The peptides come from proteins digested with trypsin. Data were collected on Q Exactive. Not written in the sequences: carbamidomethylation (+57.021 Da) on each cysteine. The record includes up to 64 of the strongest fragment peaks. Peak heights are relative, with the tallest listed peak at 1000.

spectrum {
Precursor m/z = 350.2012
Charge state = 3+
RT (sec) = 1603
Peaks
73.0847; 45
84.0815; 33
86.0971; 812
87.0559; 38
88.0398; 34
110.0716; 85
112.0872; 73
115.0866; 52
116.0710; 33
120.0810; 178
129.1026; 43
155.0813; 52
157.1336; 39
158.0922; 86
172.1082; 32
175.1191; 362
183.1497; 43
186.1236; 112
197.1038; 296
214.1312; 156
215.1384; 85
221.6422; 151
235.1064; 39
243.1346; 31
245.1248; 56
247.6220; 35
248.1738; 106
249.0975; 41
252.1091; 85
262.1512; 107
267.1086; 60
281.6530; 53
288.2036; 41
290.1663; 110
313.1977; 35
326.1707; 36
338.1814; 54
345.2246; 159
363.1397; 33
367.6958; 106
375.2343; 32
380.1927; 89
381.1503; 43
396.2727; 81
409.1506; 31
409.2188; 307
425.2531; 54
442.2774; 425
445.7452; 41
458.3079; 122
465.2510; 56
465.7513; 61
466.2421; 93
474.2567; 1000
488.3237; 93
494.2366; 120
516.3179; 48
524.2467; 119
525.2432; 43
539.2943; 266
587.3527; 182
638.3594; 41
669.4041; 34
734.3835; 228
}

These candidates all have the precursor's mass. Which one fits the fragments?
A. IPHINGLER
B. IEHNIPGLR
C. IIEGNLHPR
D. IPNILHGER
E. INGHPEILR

B
Compare the matched b and y ions: 1 for A, 10 for B, 1 for C, 1 for D and 2 for E.

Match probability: 99%
Marked peaks: 175.1191 -> y1, 288.2036 -> y2, 345.2246 -> y3, 442.2774 -> y4, 221.6422 -> y4++, 669.4041 -> y6, 243.1346 -> b2, 380.1927 -> b3, 494.2366 -> b4, 247.6220 -> b4++, 158.0922 -> y1-NH3, 425.2531 -> y4-NH3, 215.1384 -> a2, 466.2421 -> a4, 363.1397 -> internal EHN-H2O, 381.1503 -> internal EHN, 86.0971 -> immonium L/I, 87.0559 -> immonium N, 110.0716 -> immonium H, 112.0872 -> immonium R-NH3